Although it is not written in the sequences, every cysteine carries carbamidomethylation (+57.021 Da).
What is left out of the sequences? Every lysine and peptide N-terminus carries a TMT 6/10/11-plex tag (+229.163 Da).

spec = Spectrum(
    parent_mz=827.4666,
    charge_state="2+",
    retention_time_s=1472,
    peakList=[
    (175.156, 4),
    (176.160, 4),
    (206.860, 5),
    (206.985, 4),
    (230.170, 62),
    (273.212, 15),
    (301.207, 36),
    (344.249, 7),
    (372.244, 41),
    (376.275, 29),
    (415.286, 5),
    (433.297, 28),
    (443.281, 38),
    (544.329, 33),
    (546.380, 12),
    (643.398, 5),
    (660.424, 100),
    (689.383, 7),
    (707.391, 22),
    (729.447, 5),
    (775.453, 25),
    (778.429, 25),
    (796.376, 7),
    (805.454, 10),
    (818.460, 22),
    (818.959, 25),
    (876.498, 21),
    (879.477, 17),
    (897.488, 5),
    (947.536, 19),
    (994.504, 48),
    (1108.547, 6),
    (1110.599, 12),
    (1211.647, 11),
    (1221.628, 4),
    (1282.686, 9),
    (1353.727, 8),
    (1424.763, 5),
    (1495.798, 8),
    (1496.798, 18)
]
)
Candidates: {"AAATYATN(+0.98)NLGK": "99%"}
Mods: deamidation on N8 | Chemical formula: C67[13C]8H122N16[15N]2O23 | Monoisotopic mass: 1652.9139 Da | Explained intensity: 90% | Bond coverage: 11 of 11 | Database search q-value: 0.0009 | Protein: Leucine-binding protein domain-containing protein (DQK91_05260, A0A6P1ZKE0) | Position in protein: 180-191 | Neutral mass: 1652.919 Da
Annotated peaks: 376.275 (y1), 433.297 (y2), 546.380 (y3), 660.424 (y4), 775.453 (y5), 876.498 (y6), 947.536 (y7), 1110.599 (y8), 1211.647 (y9), 1282.686 (y10), 1353.727 (y11), 301.207 (b1), 372.244 (b2), 443.281 (b3), 544.329 (b4), 707.391 (b5), 778.429 (b6), 879.477 (b7), 994.504 (b8), 1108.547 (b9), 1221.628 (b10), 643.398 (y4-17), 689.383 (b5-18), 273.212 (a1), 344.249 (a2), 415.286 (a3), 818.460 (prec-18^2), 230.170 (cleaved tag), 818.959 (prec-18^2 13C)

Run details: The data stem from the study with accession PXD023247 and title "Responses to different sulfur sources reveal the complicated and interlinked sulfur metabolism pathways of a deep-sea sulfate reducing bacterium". The sample derives from Oceanidesulfovibrio marinus. Sample conditions: run type: fraction series; strain: CS1; material: cells. Proteolysis: trypsin. The peptide ions were fragmented by HCD; the mass spectrometer was Q Exactive Plus.